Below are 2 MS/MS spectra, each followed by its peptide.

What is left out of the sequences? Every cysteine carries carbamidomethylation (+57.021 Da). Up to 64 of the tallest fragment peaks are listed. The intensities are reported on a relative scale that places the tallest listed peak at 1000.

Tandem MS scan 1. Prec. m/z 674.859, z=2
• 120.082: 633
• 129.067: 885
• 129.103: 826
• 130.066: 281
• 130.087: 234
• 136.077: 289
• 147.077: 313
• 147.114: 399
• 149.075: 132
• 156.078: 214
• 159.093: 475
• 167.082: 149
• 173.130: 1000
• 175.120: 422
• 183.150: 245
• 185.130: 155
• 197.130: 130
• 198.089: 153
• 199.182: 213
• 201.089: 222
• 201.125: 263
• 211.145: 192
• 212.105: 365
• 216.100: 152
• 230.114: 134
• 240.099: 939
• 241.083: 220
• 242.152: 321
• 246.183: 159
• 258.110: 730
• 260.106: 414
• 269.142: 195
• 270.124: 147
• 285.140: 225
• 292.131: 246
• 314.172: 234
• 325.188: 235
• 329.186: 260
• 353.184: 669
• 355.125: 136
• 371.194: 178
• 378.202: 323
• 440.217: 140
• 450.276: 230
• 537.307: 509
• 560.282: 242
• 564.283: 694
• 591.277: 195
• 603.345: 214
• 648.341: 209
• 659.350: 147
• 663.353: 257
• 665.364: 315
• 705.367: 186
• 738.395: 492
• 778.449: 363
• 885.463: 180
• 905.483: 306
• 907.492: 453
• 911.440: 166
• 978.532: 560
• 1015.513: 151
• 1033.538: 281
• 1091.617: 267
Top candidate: EQLAELQSGFVK
Est. probability: 99%
Ion assignments:
120.082  imm F
129.103  y1-H2O+
130.087  y1-NH3+
147.114  y1+
230.114  a2+
240.099  b2-H2O+
241.083  b2-NH3+
246.183  y2+
258.110  b2+
292.131  SGF internal
314.172  LAE internal
329.186  LQS internal
353.184  b3-H2O+
371.194  b3+
450.276  y4+
537.307  y5+
648.341  y6-NH3+
665.364  y6+
778.449  y7+
907.492  y8+
978.532  y9+
1091.617  y10+

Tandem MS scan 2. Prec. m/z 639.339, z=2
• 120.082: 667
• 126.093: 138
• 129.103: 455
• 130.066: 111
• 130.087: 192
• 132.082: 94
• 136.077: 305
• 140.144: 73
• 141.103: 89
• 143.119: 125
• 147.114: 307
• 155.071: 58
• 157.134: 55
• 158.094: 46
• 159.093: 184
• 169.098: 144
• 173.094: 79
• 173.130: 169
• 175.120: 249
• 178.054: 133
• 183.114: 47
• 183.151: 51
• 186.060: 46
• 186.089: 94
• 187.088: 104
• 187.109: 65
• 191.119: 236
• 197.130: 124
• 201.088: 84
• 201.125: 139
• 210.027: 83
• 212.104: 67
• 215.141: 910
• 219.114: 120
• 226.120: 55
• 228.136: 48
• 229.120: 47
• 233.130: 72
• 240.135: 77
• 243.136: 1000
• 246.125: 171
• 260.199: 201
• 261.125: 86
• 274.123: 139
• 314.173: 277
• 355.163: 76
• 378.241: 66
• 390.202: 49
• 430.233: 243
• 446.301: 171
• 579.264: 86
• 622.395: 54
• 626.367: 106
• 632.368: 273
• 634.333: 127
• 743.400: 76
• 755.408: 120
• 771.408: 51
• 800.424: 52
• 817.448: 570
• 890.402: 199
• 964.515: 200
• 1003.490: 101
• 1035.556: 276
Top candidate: LEAFGQGESVLK
Est. probability: 99%
Ion assignments:
120.082  imm F
129.103  y1-H2O+
130.087  y1-NH3+
147.114  y1+
158.094  GQ-CO internal
169.098  SV-H2O internal
173.094  EA-CO internal
186.089  GQ internal
187.109  SV internal
191.119  AF-CO internal
201.088  EA internal
215.141  a2+
219.114  AF internal
243.136  b2+
260.199  y2+
314.173  b3+
446.301  y4+
632.368  y6+
743.400  y7-NH3+
800.424  y8-NH3+
817.448  y8+
964.515  y9+
1035.556  y10+

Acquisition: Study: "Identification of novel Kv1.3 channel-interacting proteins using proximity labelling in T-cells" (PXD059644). Organism: Homo sapiens. The peptides come from proteins digested with trypsin. The instrument used was Q Exactive. These are deconvoluted peaks, so an ion of higher charge, the precursor included, can appear at its 1+ m/z.